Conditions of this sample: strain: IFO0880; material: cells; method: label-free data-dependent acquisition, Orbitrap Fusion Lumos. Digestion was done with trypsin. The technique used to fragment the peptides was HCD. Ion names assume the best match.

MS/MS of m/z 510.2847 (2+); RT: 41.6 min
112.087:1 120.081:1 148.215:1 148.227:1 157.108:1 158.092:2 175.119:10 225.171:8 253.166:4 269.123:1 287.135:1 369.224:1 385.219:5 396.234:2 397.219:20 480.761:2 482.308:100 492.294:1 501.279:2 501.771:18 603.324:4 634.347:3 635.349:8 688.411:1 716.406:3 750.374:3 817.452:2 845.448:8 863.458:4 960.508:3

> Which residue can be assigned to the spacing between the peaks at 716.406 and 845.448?
That is a gap of 129.042, so it matches glutamate (E) (residue mass 129.043).

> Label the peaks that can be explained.
175.119 -> y(1); 635.349 -> y(5); 750.374 -> y(6); 863.458 -> y(7); 385.219 -> b(3); 603.324 -> b(5); 716.406 -> b(6); 845.448 -> b(7); 157.108 -> y(1)-18; 158.092 -> y(1)-17; 287.135 -> y(2)-17; 253.166 -> b(2)-17; 688.411 -> a(6); 817.452 -> a(7); 501.279 -> prec-18^2; 501.771 -> prec-17^2; 112.087 -> immonium R-17; 120.081 -> immonium F

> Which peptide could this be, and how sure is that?
RLDAFIER [99%]